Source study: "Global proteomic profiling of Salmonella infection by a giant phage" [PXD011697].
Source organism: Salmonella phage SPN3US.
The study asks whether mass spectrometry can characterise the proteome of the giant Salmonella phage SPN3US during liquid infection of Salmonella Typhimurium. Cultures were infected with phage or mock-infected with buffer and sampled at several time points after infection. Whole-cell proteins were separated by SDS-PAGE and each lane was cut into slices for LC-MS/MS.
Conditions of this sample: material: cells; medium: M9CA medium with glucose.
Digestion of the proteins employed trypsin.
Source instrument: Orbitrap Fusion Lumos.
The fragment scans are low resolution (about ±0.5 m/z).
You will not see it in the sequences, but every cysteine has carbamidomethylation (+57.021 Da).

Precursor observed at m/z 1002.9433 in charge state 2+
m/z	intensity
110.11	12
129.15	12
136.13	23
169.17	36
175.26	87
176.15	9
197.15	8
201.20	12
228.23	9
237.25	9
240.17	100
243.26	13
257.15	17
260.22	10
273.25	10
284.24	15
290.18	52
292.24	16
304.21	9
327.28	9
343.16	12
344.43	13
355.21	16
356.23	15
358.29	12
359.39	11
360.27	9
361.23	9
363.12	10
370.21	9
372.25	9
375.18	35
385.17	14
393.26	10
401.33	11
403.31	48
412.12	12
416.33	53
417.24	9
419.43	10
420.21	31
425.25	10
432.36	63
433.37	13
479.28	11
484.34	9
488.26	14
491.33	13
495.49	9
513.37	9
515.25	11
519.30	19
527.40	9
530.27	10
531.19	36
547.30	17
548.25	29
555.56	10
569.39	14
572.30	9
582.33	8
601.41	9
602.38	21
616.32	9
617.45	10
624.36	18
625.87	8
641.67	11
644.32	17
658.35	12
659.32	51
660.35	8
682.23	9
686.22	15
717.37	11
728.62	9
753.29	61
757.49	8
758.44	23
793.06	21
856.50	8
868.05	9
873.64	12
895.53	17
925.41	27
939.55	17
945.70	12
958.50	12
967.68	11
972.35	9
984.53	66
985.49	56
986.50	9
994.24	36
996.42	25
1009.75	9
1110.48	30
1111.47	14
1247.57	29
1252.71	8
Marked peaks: 175.26 (y1); 290.18 (y2); 519.30 (y4); 682.23 (y5); 753.29 (y6); 925.41 (y8); 996.42 (y9); 1110.48 (y10); 1247.57 (y11); 624.36 (y11²⁺); 169.17 (b2); 240.17 (b3); 403.31 (b4); 531.19 (b5); 659.32 (b6); 758.44 (b7); 895.53 (b8); 1252.71 (b12); 385.17 (b4-H2O); 513.37 (b5-H2O); 994.24 (precursor-H2O²⁺); 110.11 (immonium H); 136.13 (immonium Y); 660.35 (b6 M+1); 1111.47 (y10 M+1)
Likeliest peptide: (+26.02)-AAAYQQVHNAGDAYNDDR - 0.90
PTMs: an acetaldehyde adduct on the N-terminus
Calculated mass: 2003.8722 Da
Bonds covered: 14 of 17
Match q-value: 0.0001
From protein: Uncharacterized protein (SPN3US_0078, G5DEH1)
Position in protein: 70-87
Protein's organism: Salmonella phage
Order not shown by the fragments: A1-A2, G11-D12, N15-D16